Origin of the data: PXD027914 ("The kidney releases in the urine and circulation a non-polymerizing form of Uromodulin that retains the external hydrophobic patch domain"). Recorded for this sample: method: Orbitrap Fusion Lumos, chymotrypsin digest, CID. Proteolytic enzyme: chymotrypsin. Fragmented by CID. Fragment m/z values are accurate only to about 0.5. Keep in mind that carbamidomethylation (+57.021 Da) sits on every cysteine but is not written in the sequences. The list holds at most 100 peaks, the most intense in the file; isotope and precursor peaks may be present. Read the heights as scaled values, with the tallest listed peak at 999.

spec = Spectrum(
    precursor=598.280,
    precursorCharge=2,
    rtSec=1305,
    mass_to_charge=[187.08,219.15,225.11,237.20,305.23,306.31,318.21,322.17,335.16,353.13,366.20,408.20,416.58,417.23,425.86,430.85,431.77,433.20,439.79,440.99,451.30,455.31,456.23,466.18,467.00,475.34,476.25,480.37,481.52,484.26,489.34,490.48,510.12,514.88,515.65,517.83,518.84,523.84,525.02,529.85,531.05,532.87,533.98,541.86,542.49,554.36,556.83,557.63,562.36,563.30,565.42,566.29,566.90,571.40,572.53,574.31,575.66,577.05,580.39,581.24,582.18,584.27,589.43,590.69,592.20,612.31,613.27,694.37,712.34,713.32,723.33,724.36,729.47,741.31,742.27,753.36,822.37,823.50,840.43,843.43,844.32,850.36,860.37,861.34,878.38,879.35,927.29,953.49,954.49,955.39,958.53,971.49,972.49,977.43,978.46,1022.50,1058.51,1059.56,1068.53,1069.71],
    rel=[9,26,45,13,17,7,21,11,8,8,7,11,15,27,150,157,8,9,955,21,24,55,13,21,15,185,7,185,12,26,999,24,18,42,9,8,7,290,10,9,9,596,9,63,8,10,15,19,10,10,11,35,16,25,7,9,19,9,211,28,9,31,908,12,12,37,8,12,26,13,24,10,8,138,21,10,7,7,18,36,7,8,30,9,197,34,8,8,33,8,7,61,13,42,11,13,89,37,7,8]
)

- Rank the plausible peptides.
  HSQMQEHVSL
Assignment confidence: very strong, 99%

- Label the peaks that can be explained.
  489.34	b8^2+
439.79	b7^2+
589.43	precursor-H2O^2+
532.87	b9^2+
523.84	b9-H2O^2+
878.38	b7
480.37	b8-H2O^2+
430.85	b7-H2O^2+
741.31	b6
1058.51	y9
971.49	y8
455.31	y4
225.11	b2
977.43	b8
612.31	b5
1059.56	y9 iso1
843.43	y7
566.29	y5-H2O
879.35	b7 iso1
954.49	y8-NH3
860.37	b7-H2O
712.34	y6
484.26	b4
219.15	y2
723.33	b6-H2O
742.27	b6 iso1
318.21	y3
466.18	b4-H2O
972.49	y8 iso1
713.32	y6 iso1
978.46	b8 iso1
955.39	y8-NH3 iso1
613.27	b5 iso1
844.32	y7 iso1

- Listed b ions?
  b2, b4, b5, b6, b7, b8 and b9.

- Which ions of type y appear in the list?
  y2, y3, y4, y6, y7, y8 and y9.

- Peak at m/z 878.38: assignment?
  Peak m/z 878.38 -> b7: the first 7 residues (HSQMQEH), charge 1+.

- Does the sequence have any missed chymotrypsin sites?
  None.